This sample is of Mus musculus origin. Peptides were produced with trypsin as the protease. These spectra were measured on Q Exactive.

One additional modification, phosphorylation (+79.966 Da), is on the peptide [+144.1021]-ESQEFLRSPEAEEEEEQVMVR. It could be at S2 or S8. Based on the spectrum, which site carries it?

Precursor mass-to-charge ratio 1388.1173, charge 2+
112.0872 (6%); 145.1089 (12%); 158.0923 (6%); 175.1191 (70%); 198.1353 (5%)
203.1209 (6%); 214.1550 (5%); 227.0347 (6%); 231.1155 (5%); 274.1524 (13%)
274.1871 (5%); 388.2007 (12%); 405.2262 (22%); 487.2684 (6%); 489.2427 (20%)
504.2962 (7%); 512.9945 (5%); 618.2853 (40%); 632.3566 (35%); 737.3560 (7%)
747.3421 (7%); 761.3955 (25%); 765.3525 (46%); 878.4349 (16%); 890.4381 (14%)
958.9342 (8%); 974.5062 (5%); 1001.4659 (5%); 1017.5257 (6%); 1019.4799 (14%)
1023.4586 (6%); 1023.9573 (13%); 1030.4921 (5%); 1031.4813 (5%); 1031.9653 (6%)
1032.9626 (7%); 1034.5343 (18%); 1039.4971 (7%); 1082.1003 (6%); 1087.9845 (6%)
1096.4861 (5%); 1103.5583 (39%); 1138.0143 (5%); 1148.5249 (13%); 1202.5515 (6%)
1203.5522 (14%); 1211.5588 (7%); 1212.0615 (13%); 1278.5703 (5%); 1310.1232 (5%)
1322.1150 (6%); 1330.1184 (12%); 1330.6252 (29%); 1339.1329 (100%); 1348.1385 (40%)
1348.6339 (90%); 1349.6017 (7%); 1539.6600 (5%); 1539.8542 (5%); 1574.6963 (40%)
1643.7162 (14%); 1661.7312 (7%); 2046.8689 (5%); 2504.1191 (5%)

[+144.1021]-ESQEFLRS[+79.9663]PEAEEEEEQVMVR, modified at S8. With the modification on S8 there is a fit to b3 at 489.2427, b4 at 618.2853 and b5 at 765.3525; with it on S2 there is not.

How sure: 99%
Labelled peaks: {"112.0872": "imm. R-NH3", "145.1089": "tag ion", "158.0923": "y1-NH3", "175.1191": "y1", "203.1209": "int. VM-CO", "231.1155": "int. VM", "274.1524": "b1", "274.1871": "y2", "388.2007": "y3-NH3", "405.2262": "y3", "487.2684": "y4-NH3", "489.2427": "b3", "504.2962": "y4", "618.2853": "b4", "632.3566": "y5", "737.3560": "a5", "747.3421": "b5-H2O", "761.3955": "y6", "765.3525": "b5", "878.4349": "b6", "890.4381": "y7", "958.9342": "b15-H3PO4++", "1001.4659": "y8-H2O", "1019.4799": "y8", "1023.4586": "b16-H3PO4++", "1023.9573": "b16-H3PO4++ 13C", "1030.4921": "y17-H3PO4++", "1034.5343": "b7", "1103.5583": "b8-H3PO4", "1148.5249": "y9", "1339.1329": "precursor-H3PO4++", "1574.6963": "y13", "1643.7162": "y14-H3PO4"}